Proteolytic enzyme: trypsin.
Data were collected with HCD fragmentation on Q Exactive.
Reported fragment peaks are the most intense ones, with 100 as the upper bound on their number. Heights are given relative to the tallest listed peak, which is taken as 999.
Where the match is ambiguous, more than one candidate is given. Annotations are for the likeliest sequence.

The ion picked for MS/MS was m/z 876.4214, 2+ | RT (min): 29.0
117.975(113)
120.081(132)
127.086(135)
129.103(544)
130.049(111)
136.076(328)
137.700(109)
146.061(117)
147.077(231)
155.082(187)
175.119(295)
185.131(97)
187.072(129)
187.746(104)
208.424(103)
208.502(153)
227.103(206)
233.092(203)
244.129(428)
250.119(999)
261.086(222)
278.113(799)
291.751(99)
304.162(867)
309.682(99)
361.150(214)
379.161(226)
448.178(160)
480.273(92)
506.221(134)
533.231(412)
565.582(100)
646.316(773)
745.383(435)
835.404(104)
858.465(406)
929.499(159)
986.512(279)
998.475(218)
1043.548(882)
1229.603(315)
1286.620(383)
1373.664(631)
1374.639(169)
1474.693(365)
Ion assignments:
175.12  y1
304.16  y2
533.23  y4
646.32  y5
745.38  y6
858.47  y7
929.50  y8
1043.55  y10
1229.60  y12
1286.62  y13
1373.66  y14
278.11  b2
379.16  b3
261.09  b2-NH3
361.15  b3-H2O
448.18  b4-H2O
250.12  a2
187.07  internal GE
136.08  immonium Y
Peptide call: NYTSGGEGGALVINDER
Est. probability: 99%
Chemical formula: C72H114N22O29 | Matched intensity: 65% | Bond coverage: 12 of 16 | Order not shown by the fragments: N1-Y2, G6-E7, N14-D15